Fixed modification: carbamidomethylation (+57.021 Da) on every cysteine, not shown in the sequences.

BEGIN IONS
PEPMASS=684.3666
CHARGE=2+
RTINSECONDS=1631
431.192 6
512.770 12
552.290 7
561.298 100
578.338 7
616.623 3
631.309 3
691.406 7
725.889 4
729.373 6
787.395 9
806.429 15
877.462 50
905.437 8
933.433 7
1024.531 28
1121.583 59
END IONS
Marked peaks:
561.298	y(10) 2+
1121.583	y(10)
877.462	y(8)
1024.531	y(9)
806.429	y(7)
512.770	y(9) 2+
691.406	y(6)
552.290	y(10)-H2O 2+
431.192	PFAD internal
Proposed peptides:
* FVPFADLKDTSK (90%)
Mods: none | Elemental formula: C64H98N14O19 | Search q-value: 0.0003 | Observed mass: 1366.719 Da

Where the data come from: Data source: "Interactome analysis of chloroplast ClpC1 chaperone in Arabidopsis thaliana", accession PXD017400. Sample origin: Arabidopsis thaliana. Experimental condition: material: rosette leaf, StrepTactin affinity eluate. The sample was digested using trypsin. Data acquired on Q Exactive.